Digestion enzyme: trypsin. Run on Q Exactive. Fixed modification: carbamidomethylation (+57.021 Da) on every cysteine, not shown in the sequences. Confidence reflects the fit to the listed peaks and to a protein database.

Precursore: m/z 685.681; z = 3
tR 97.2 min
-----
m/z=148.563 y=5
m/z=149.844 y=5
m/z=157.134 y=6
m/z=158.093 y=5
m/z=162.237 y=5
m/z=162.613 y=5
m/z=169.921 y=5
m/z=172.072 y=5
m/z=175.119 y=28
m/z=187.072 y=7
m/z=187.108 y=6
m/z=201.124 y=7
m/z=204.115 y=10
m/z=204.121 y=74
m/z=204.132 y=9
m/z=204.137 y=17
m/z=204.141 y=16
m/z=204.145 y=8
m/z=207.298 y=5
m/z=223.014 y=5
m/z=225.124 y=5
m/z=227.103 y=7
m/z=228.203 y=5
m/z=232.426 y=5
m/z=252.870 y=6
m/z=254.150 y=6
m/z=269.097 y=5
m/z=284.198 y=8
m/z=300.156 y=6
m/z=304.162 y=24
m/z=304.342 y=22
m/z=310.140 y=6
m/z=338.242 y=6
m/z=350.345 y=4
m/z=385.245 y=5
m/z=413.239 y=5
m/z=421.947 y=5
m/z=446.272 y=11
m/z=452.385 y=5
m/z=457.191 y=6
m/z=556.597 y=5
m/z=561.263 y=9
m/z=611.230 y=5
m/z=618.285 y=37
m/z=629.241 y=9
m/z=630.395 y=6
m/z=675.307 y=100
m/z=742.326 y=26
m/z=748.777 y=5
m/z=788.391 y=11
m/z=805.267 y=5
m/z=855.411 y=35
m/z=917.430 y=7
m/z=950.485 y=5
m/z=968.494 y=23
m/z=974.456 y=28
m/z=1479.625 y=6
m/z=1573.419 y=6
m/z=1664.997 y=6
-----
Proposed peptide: DPETEGIILIGEIGGGAEER - 0.99
PTMs: none | Calculated monoisotopic mass: 2054.0168 Da | Matched intensity: 55% | Backbone bonds with an ion: 12 of 19 | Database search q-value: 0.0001
Interpreted peaks:
-----
m/z=148.563 y=5 label=n/a
m/z=149.844 y=5 label=n/a
m/z=157.134 y=6 label=n/a
m/z=158.093 y=5 label=y(1)-NH3
m/z=162.237 y=5 label=n/a
m/z=162.613 y=5 label=n/a
m/z=169.921 y=5 label=n/a
m/z=172.072 y=5 label=int(GGG)
m/z=175.119 y=28 label=y(1)
m/z=187.072 y=7 label=int(EG)
m/z=187.108 y=6 label=n/a
m/z=201.124 y=7 label=n/a
m/z=204.115 y=10 label=n/a
m/z=204.121 y=74 label=n/a
m/z=204.132 y=9 label=n/a
m/z=204.137 y=17 label=n/a
m/z=204.141 y=16 label=n/a
m/z=204.145 y=8 label=n/a
m/z=207.298 y=5 label=n/a
m/z=223.014 y=5 label=n/a
m/z=225.124 y=5 label=n/a
m/z=227.103 y=7 label=int(PE)
m/z=228.203 y=5 label=n/a
m/z=232.426 y=5 label=n/a
m/z=252.870 y=6 label=n/a
m/z=254.150 y=6 label=n/a
m/z=269.097 y=5 label=n/a
m/z=284.198 y=8 label=int(GII)
m/z=300.156 y=6 label=int(EGI)
m/z=304.162 y=24 label=y(2)
m/z=304.342 y=22 label=n/a
m/z=310.140 y=6 label=n/a
m/z=338.242 y=6 label=n/a
m/z=350.345 y=4 label=n/a
m/z=385.245 y=5 label=n/a
m/z=413.239 y=5 label=int(EGII)
m/z=421.947 y=5 label=n/a
m/z=446.272 y=11 label=n/a
m/z=452.385 y=5 label=n/a
m/z=457.191 y=6 label=int(PETE)
m/z=556.597 y=5 label=n/a
m/z=561.263 y=9 label=y(5)
m/z=611.230 y=5 label=b(6)-H2O
m/z=618.285 y=37 label=y(6)
m/z=629.241 y=9 label=b(6)
m/z=630.395 y=6 label=n/a
m/z=675.307 y=100 label=y(7)
m/z=742.326 y=26 label=b(7)
m/z=748.777 y=5 label=n/a
m/z=788.391 y=11 label=y(8)
m/z=805.267 y=5 label=n/a
m/z=855.411 y=35 label=b(8)
m/z=917.430 y=7 label=y(9)
m/z=950.485 y=5 label=b(9)-H2O
m/z=968.494 y=23 label=b(9)
m/z=974.456 y=28 label=y(10)
m/z=1479.625 y=6 label=n/a
m/z=1573.419 y=6 label=n/a
m/z=1664.997 y=6 label=n/a
-----